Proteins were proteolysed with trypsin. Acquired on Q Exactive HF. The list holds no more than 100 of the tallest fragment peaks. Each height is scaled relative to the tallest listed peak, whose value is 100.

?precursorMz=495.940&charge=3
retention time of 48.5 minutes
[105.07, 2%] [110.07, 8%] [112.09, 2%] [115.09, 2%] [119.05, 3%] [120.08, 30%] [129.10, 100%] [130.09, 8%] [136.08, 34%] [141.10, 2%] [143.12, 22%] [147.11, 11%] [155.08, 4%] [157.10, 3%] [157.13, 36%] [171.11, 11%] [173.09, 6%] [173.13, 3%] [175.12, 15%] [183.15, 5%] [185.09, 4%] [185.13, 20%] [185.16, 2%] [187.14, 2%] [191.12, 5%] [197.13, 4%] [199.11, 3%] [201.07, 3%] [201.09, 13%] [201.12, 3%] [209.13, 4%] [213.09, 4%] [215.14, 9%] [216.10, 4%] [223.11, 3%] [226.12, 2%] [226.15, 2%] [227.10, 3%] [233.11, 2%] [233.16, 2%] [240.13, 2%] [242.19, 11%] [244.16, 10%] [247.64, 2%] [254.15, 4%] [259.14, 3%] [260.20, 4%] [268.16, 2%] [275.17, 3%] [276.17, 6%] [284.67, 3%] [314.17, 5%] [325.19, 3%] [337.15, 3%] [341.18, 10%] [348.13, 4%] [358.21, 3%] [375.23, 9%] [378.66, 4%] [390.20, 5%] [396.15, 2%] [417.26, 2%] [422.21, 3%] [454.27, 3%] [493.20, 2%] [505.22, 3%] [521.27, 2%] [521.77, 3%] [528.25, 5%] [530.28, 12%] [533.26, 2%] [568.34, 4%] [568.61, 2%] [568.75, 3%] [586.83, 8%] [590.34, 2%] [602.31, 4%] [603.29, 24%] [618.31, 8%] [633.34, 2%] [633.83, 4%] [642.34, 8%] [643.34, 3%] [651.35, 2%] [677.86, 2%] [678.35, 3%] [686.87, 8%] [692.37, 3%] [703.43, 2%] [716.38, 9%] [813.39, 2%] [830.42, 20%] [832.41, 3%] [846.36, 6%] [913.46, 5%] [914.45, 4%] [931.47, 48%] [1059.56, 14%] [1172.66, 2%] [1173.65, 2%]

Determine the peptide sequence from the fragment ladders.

The neutral mass calculated from the precursor m/z 495.940 and charge 3+ is 1484.798 Da.

y series from the C-terminal end, starting value H2O + H+ (19.018):
y1 175.12: +156.10 = R
y2 276.17: +101.05 = T
y3 375.23: +99.06 = V
y4 603.29: +228.06 = C(+125.05)
y5 716.38: +113.09 = L/I
y6 830.42: +114.04 = N
y7 931.47: +101.05 = T
y8 1059.56: +128.09 = K
From the last y ion to the intact peptide (MH+): 426.25 = an unread stretch

b series (read from the N-terminus; start 1.007, a proton):
b2 185.13: +184.12 = a gap (could be A + L/I, in either order)
b3 314.17: +129.04 = E

Given the precursor mass, the b ion at 314.17 and the y ion at 1059.56 break bonds that are 113.08 apart: L/I

What the steps support is [gap 184.12]ELKTNLC(+125.05)VTR; they leave the rest open. L is written for L/I.

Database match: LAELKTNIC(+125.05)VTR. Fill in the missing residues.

The gap of 184.12 is LA, calculated 184.121.
The whole peptide comes to 1484.802 Da, against 1484.798 measured.

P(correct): 0.99
Explained peaks:
* 931.47 = y7
* 157.13 = a2
* 603.29 = y4
* 185.13 = b2
* 830.42 = y6
* 175.12 = y1
* 1059.56 = y8
* 530.28 = y8 2+
* 716.38 = y5
* 375.23 = y3
* 686.87 = y11 2+
* 642.34 = y10-H2O 2+
* 586.83 = y9 2+
* 276.17 = y2
* 913.46 = y7-H2O
* 314.17 = b3
* 259.14 = y2-NH3
* 358.21 = y3-NH3
* 521.77 = y8-NH3 2+
* 678.35 = y11-NH3 2+
* 651.35 = y10 2+
* 112.09 = Imm-R-NH3
* 813.39 = y6-NH3
* 677.86 = y11-H2O 2+